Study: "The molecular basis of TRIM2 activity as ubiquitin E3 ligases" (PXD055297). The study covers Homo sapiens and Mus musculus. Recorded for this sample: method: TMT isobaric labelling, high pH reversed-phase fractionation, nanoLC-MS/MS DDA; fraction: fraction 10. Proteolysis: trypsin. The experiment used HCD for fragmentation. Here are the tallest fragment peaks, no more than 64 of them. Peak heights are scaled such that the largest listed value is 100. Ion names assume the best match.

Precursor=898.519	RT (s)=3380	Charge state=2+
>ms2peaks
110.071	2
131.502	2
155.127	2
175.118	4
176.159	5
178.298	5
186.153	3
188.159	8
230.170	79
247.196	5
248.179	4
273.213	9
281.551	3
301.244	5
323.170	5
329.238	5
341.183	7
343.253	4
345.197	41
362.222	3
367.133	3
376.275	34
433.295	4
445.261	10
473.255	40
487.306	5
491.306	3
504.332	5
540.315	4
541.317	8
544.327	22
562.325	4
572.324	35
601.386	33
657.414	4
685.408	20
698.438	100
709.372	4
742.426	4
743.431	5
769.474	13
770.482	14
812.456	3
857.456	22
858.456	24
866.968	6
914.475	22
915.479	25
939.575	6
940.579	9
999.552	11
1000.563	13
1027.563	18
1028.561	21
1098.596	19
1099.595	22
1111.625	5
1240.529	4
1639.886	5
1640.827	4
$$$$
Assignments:
ion	m/z
y1 +K[TMT6plex]	376.275
y2 +Q	504.332
y3 +P	601.386
y4 +P	698.438
y5 +A	769.474
y7 +GI	939.575
y9 +GD	1111.625
b1 +[TMT6plex]-D	345.197
b2 +Q	473.255
b3 +V	572.324
b4 +L	685.408
b5 +G	742.426
b6 +D	857.456
b7 +G	914.475
b8 +I	1027.563
b9 +A	1098.596
y2-NH3	487.306
a2	445.261
a3	544.327
a4	657.414
internal PPQ	323.170
tag ion	230.170
b6 isotope	858.456
b8 isotope	1028.561
b9 isotope	1099.595
Best hit: [TMT6plex]-DQVLGDGIAPPQK[TMT6plex]
Certainty: high
Modified residues: a TMT 6/10/11-plex tag on the N-terminus and a TMT 6/10/11-plex tag on K13
Calculated monoisotopic mass: 1795.0245 Da
Intensity explained: 75%
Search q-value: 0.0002
Organism: Mus musculus
Residues whose order the peaks leave open: none